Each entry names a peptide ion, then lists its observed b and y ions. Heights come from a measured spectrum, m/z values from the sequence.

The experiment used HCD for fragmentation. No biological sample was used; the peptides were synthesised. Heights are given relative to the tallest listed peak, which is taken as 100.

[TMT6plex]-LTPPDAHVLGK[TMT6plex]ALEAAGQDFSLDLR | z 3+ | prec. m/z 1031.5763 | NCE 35
{175.119, 17%} y1+
{288.203, 100%} y2+
{343.254, 42%} b1+
{403.230, 3%} y3+
{444.302, 53%} b2+
{481.269, 14%} b7++
{516.314, 1%} y4+
{530.803, 5%} b8++
{587.345, 1%} b9++
{603.346, 3%} y5+
{615.856, 1%} b10++
{750.414, 35%} y6+
{753.434, 30%} b5+
{794.485, 17%} b11++
{824.472, 16%} b6+
{830.003, 11%} b12++
{865.441, 4%} y7+
{886.545, 7%} b13++
{932.012, 3%} y15++
{951.067, 16%} b14++
{960.523, 11%} y16++
{961.530, 10%} b7+
{986.585, 10%} b15++
{1017.065, 11%} y17++
{1022.104, 8%} b16++
{1050.521, 11%} y9+
{1060.599, 7%} b8+
{1066.599, 8%} y18++
{1114.644, 3%} b18++
{1121.559, 9%} y10+
{1135.129, 7%} y19++
{1170.647, 27%} y20++
{1172.157, 14%} b19++
{1173.683, 5%} b9+
{1192.596, 18%} y11+
{1228.161, 3%} y21++
{1230.704, 3%} b10+
{1245.692, 2%} b20++
{1276.687, 7%} y22++
{1321.638, 9%} y12+
{1325.214, 35%} y23++
{1345.750, 2%} b22++
{1375.737, 9%} y24++
{1403.263, 15%} b23++
{1434.722, 8%} y13+
{1459.805, 4%} b24++
{1505.759, 9%} y14+
{1920.039, 3%} y16+

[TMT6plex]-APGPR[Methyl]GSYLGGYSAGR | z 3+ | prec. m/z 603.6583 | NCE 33
{175.119, 32%} y1+
{232.140, 4%} y2+
{301.207, 72%} b1+
{303.178, 6%} y3+
{361.729, 25%} b5++
{390.210, 8%} y4+
{390.240, 2%} b6++
{398.260, 2%} b2+
{455.282, 32%} b3+
{515.288, 7%} b8++
{553.273, 6%} y5+
{571.830, 16%} b9++
{600.340, 12%} b10++
{610.294, 13%} y6+
{628.851, 39%} b11++
{667.316, 64%} y7+
{706.357, 2%} y14++
{710.383, 24%} b12++
{753.899, 32%} b13++
{754.884, 100%} y15++
{780.400, 28%} y8+
{789.417, 18%} b14++
{817.928, 28%} b15++
{943.463, 6%} y9+
{1030.495, 6%} y10+
{1087.517, 15%} y11+

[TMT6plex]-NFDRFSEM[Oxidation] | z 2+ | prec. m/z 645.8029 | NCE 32
{166.053, 38%} y1+
{295.096, 5%} y2+
{344.213, 18%} b1+
{381.708, 37%} b4++
{455.243, 7%} b5++
{491.282, 17%} b2+
{498.759, 15%} b6++
{563.280, 100%} b7++
{606.308, 82%} b3+
{685.297, 22%} y5+
{947.393, 10%} y7+
{996.510, 5%} b6+
{1125.553, 6%} b7+

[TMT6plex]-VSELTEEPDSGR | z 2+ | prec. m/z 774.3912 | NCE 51
{175.119, 64%} y1+
{232.140, 11%} y2+
{319.172, 100%} y3+
{329.239, 37%} b1+
{416.271, 28%} b2+
{434.199, 3%} y4+
{531.252, 15%} y5+
{545.313, 49%} b3+
{658.397, 13%} b4+
{660.295, 2%} y6+
{759.445, 4%} b5+
{888.488, 2%} b6+

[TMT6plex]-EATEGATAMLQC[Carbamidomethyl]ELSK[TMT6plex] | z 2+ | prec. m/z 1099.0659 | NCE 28
{359.213, 67%} b1+
{376.276, 73%} y1+
{430.250, 57%} b2+
{463.308, 76%} y2+
{531.298, 42%} b3+
{576.392, 60%} y3+
{660.340, 100%} b4+
{705.434, 26%} y4+
{717.362, 33%} b5+
{788.399, 78%} b6+
{865.465, 57%} y5+
{889.446, 50%} b7+
{960.484, 48%} b8+
{993.524, 56%} y6+
{1091.524, 76%} b9+
{1106.608, 54%} y7+
{1204.608, 38%} b10+
{1237.648, 37%} y8+
{1308.685, 29%} y9+
{1332.667, 22%} b11+
{1409.733, 25%} y10+
{1480.770, 6%} y11+
{1537.792, 26%} y12+
{1621.740, 7%} b13+
{1666.834, 8%} y13+
{1734.824, 6%} b14+

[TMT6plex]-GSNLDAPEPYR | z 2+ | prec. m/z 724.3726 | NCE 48
{175.119, 83%} y1+
{287.192, 21%} b1+
{338.182, 6%} y2+
{374.224, 23%} b2+
{435.235, 79%} y3+
{488.267, 62%} b3+
{564.278, 2%} y4+
{601.351, 17%} b4+
{661.330, 9%} y5+
{716.378, 100%} b5+
{732.367, 48%} y6+
{787.415, 19%} b6+
{847.394, 1%} y7+
{884.468, 3%} b7+
{1013.510, 3%} b8+
{1273.626, 1%} b10+

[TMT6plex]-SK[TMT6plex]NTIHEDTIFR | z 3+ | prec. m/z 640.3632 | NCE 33
{175.119, 55%} y1+
{317.202, 4%} b1+
{322.187, 4%} y2+
{337.734, 7%} b2++
{394.755, 22%} b3++
{445.279, 59%} b4++
{459.227, 40%} y7++
{501.821, 71%} b5++
{515.769, 6%} y8++
{536.319, 89%} y4+
{570.351, 44%} b6++
{634.872, 26%} b7++
{651.346, 24%} y5+
{692.385, 100%} b8++
{742.909, 28%} b9++
{780.389, 26%} y6+
{799.451, 15%} b10++
{801.944, 5%} y11++
{872.985, 33%} b11++
{917.448, 45%} y7+
{1002.635, 10%} b5+
{1030.532, 10%} y8+

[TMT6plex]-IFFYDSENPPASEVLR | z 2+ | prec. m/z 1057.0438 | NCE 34
{175.119, 27%} y1+
{288.203, 6%} y2+
{343.254, 100%} b1+
{387.271, 20%} y3+
{490.323, 52%} b2+
{603.346, 7%} y5+
{637.391, 49%} b3+
{771.436, 12%} y7+
{800.454, 16%} b4+
{868.489, 85%} y8+
{915.481, 81%} b5+
{982.532, 30%} y9+
{1002.513, 14%} b6+
{1111.574, 8%} y10+
{1131.556, 29%} b7+
{1198.606, 82%} y11+
{1245.599, 55%} b8+
{1313.633, 21%} y12+
{1476.697, 29%} y13+
{1623.765, 14%} y14+
{1770.833, 24%} y15+